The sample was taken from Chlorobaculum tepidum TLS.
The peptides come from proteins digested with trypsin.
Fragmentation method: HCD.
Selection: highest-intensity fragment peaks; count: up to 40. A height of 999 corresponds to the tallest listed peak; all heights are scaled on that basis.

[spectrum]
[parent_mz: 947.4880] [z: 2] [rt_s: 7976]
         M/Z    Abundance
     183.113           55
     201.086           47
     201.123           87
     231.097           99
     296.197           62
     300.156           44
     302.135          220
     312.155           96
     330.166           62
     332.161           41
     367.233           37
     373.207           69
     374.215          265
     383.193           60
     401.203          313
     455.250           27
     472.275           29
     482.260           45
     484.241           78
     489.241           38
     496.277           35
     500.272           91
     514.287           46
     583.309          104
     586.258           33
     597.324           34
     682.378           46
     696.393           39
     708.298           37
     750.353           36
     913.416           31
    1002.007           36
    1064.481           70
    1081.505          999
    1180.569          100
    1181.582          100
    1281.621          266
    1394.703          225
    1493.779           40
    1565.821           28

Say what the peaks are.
[(374.215, "y3 +AQR"), (489.241, "y4 +D"), (750.353, "y6 +FN"), (913.416, "y7 +Y"), (1081.505, "y9 +PA"), (1180.569, "y10 +V"), (1281.621, "y11 +T"), (1394.703, "y12 +I"), (1493.779, "y13 +V"), (201.123, "b2 +VT"), (330.166, "b3 +E"), (401.203, "b4 +A"), (500.272, "b5 +V"), (586.258, "y5-NH3"), (1064.481, "y9-NH3"), (183.113, "b2-H2O"), (312.155, "b3-H2O"), (383.193, "b4-H2O"), (482.260, "b5-H2O"), (696.393, "b7-H2O"), (373.207, "a4"), (472.275, "a5"), (201.086, "internal-EA"), (231.097, "internal-TE"), (300.156, "internal-EAV"), (302.135, "internal-TEA"), (332.161, "internal-PAY"), (708.298, "internal-PAYFND"), (1181.582, "y10 isotope")]

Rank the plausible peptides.
#1 VTEAVITVPAYFNDAQR (confidence 0.99)

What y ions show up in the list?
y3, y4, y6, y7, y9, y10, y11, y12 and y13.